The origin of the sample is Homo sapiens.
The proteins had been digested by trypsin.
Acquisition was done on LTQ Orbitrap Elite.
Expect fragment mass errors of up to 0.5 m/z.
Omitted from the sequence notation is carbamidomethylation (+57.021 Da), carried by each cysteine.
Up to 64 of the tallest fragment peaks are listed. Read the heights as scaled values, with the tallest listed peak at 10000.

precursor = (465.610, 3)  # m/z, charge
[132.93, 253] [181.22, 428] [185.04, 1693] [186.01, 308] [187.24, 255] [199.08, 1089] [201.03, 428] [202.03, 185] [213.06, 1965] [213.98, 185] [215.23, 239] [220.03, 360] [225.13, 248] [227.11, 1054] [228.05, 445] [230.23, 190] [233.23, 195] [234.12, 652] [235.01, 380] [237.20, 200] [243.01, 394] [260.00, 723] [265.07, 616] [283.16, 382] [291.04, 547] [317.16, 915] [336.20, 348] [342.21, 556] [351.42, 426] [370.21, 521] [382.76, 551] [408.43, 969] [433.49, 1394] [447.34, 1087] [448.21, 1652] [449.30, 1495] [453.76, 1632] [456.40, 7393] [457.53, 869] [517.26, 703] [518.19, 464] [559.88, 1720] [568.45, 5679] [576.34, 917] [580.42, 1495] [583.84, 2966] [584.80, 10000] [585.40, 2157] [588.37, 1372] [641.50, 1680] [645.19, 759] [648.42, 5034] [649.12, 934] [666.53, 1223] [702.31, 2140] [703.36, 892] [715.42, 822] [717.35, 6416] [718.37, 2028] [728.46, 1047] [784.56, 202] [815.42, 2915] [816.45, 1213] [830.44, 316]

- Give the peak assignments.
  y2 +K[Label:2H(4)]K[Label:2H(4)] 283.16
y3 +S 370.21
y5 +IP 580.42
y7^2 +AI 382.76
y10^2 +EEI 568.45
y11^2 +C 648.42
b2 +VC 260.00
b6 702.31
b7 +I 815.42
b7^2 408.43
b6 isotope 703.36
b7 isotope 816.45

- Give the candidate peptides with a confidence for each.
  VCEEIAIIPSK[Label:2H(4)]K[Label:2H(4)]
How sure: confident, 99%

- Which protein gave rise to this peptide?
  Small ribosomal subunit protein eS17 (RPS17, P08708), residues 34 to 45.